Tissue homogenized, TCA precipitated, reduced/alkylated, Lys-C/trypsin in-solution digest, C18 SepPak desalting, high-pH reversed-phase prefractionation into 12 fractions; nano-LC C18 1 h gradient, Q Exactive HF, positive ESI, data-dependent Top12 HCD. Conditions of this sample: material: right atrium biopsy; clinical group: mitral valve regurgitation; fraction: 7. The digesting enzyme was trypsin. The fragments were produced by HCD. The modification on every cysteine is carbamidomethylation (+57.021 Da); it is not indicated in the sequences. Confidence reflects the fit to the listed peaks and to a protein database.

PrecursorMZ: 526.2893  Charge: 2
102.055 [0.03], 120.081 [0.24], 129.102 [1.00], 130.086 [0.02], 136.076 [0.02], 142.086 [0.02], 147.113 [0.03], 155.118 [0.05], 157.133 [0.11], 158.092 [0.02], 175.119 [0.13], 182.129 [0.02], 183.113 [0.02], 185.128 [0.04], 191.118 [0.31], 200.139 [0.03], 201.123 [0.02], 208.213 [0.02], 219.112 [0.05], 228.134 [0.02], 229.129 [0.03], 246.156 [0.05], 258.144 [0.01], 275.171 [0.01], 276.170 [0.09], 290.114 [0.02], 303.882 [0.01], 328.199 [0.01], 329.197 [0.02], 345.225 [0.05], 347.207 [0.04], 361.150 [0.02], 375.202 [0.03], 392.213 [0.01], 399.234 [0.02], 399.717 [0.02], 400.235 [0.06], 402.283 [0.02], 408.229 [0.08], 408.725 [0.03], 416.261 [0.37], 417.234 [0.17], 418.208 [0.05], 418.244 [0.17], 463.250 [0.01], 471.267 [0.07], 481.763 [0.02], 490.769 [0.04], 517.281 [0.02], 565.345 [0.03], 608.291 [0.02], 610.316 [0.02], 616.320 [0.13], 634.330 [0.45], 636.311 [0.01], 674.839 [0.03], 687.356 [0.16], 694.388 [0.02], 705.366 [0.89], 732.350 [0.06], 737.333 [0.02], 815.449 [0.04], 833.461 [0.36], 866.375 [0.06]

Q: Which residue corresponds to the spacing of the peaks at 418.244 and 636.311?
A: It works out to 218.067, which fits tryptophan (W) with dioxidation (residue mass 218.069).

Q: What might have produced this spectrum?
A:
1. AFKAW(+31.99)AVAR	90%

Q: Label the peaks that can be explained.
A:
- 175.119: y1+
- 246.156: y2+
- 345.225: y3+
- 416.261: y4+
- 634.330: y5+
- 705.366: y6+
- 833.461: y7+
- 417.234: y7++
- 490.769: y8++
- 219.112: b2+
- 347.207: b3+
- 418.244: b4+
- 636.311: b5+
- 158.092: y1-NH3+
- 229.129: y2-NH3+
- 328.199: y3-NH3+
- 399.234: y4-NH3+
- 408.725: y7-NH3++
- 329.197: b3-H2O+
- 400.235: b4-H2O+
- 191.118: a2+
- 517.281: p-H2O++
- 200.139: internal KA
- 276.170: internal FK
- 290.114: internal AW(+31.99)
- 361.150: internal AW(+31.99)A
- 418.208: internal KAW(+31.99)
- 120.081: immonium F

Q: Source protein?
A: Albumin (ALB, P02768), residues 234 to 242.